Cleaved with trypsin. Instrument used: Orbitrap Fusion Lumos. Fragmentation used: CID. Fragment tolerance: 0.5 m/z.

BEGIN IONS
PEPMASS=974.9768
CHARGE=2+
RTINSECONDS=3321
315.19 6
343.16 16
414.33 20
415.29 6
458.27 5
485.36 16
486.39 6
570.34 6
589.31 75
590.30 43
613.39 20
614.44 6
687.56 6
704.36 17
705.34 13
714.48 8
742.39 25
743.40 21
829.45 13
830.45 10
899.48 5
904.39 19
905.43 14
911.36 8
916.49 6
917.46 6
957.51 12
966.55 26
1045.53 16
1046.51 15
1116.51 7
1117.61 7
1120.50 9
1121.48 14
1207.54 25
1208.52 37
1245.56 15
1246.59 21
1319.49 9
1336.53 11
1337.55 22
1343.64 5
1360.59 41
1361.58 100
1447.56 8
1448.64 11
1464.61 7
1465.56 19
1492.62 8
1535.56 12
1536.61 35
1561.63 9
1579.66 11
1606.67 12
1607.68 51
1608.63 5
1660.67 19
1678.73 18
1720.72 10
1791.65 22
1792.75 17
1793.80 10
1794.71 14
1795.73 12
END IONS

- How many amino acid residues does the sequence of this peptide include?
  Residues: 16.

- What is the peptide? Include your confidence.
  (tmt)-LAAQESSEAEDMSVPR
ID confidence: 0.99

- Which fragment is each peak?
  315.19 → a1
343.16 → b1
414.33 → b2
415.29 → b2 isotope
458.27 → y4
485.36 → b3
486.39 → b3 isotope
589.31 → y5
613.39 → b4
614.44 → b4 isotope
704.36 → y6
714.48 → a5
742.39 → b5
829.45 → b6
899.48 → b7-NH3
904.39 → y8
905.43 → y8 isotope
916.49 → b7
1045.53 → b8
1116.51 → b9
1120.50 → y10
1207.54 → y11
1245.56 → b10
1319.49 → y12-NH3
1336.53 → y12
1343.64 → b11-NH3
1360.59 → b11
1447.56 → y13-NH3
1464.61 → y13
1535.56 → y14
1561.63 → b13-NH3
1606.67 → y15
1660.67 → b14-NH3

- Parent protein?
  WASH complex subunit 2C (WASHC2C, Q9Y4E1), residues 1048 to 1063.